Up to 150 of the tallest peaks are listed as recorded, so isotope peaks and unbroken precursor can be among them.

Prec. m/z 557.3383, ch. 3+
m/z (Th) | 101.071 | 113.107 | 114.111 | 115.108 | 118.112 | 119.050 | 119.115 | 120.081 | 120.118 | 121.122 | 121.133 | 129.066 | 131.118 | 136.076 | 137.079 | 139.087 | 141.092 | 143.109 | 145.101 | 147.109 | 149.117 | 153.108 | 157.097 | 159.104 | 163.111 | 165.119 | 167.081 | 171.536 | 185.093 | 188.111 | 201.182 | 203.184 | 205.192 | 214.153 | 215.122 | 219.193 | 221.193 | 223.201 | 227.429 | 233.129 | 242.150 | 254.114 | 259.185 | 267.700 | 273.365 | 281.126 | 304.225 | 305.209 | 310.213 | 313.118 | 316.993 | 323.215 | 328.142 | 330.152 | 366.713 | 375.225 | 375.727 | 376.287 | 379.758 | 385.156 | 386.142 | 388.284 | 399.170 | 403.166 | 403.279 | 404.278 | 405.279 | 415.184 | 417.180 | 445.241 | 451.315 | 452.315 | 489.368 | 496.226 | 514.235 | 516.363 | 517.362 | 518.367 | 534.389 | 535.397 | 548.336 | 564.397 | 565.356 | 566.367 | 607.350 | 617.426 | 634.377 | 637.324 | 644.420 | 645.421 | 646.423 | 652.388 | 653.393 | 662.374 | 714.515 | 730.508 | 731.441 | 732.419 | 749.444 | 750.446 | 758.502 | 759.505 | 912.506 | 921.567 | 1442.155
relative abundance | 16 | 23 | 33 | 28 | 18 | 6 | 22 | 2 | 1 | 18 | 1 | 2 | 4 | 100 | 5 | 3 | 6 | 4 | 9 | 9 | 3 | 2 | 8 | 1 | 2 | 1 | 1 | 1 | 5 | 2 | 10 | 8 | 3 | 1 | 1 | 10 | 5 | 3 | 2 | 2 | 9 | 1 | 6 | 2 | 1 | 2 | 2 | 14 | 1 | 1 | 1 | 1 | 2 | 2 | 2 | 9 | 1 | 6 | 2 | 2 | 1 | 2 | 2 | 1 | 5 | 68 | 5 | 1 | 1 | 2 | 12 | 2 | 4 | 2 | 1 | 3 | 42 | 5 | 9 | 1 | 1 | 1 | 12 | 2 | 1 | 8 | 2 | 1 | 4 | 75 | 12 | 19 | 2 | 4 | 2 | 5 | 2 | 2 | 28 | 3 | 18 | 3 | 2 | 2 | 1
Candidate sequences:
- [iTRAQ8plex]-VLQLYPSNK[iTRAQ8plex]: 0.99
Modifications: an iTRAQ 8-plex tag on the N-terminus and an iTRAQ 8-plex tag on K9 | Molecular formula: C63[13C]14H128N18[15N]2O20 | Precursor mass error: -5.6 ppm | Share of listed intensity explained: 79% | Bonds covered: 8 of 8 | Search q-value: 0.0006 | Residues whose order the peaks leave open: none
Matched peaks: 136.076: immonium Y, 645.421: b3, 404.278: b1, 517.362: b2, 114.111: reporter ion, 749.444: y4, 115.108: reporter ion, 113.107: reporter ion, 119.115: reporter ion, 652.388: y3, 758.502: b4, 121.122: reporter ion, 118.112: reporter ion, 101.071: immonium Q, 305.209: cleaved tag, 451.315: y1, 565.356: y2, 646.423: b3 isotope, 375.225: y4^2, 242.150: int LQ, 617.426: a3, 157.097: int PS-28, 376.287: a1, 405.279: b1 isotope, 185.093: int PS, 730.508: a4, 518.367: b2 isotope, 137.079: immonium Y isotope, 489.368: a2, 750.446: y4 isotope, 759.505: b4 isotope, 732.419: y4-17, 634.377: y3-18, 921.567: b5, 653.393: y3 isotope, 452.315: y1 isotope, 366.713: y4-17^2, 912.506: y5, 214.153: int LQ-28, 548.336: y2-17, 167.081: int PS-18, 375.727: y4^2 isotope, 120.118: reporter ion

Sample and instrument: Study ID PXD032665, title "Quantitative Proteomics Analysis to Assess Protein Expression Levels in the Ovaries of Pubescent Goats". Taxon: Capra hircus. The sample: strain: Anhui white goat; material: ovary; itraq mix: prepubertal and pubertal ovaries. Enzymatic digestion was performed using trypsin. The instrument was Q Exactive HF.